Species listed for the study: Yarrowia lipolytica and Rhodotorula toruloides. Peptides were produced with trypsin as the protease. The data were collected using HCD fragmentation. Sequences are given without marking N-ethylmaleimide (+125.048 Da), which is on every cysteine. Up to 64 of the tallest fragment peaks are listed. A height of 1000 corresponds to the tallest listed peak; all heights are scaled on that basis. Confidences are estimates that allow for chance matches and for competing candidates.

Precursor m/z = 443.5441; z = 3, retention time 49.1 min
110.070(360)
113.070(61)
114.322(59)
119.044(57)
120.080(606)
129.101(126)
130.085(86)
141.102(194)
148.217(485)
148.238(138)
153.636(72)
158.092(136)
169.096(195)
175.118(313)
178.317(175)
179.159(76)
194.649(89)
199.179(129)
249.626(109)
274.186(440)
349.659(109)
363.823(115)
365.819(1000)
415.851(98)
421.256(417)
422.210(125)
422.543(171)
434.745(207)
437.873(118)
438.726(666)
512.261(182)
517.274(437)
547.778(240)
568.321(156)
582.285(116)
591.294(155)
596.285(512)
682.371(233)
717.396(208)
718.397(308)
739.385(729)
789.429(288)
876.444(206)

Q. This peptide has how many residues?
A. A total of 11 residues.

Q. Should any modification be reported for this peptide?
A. Affirmative: oxidation on M1.

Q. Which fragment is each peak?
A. 110.070 [imm. H], 120.080 [imm. F], 158.092 [y1-NH3], 175.118 [y1], 274.186 [y2], 421.256 [y3], 422.210 [precursor-CH4SO^3+], 422.543 [precursor-CH4SO^3+ isotope], 438.726 [y7^2+], 512.261 [y8^2+], 547.778 [y9^2+], 568.321 [y4], 582.285 [y10-H2O^2+], 591.294 [y10^2+], 682.371 [y5], 739.385 [y6], 876.444 [y7]

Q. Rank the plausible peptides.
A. M[+15.9949]SAFHGNFFVR
Confidence: very strong, 99%

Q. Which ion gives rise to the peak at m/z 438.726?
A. The identity of the m/z 438.726 peak is y7^2+: the last 7 residues (HGNFFVR), charge 2+.

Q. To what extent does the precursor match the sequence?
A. Taking 443.5450 as the calculated m/z, the error equals -2.0 ppm.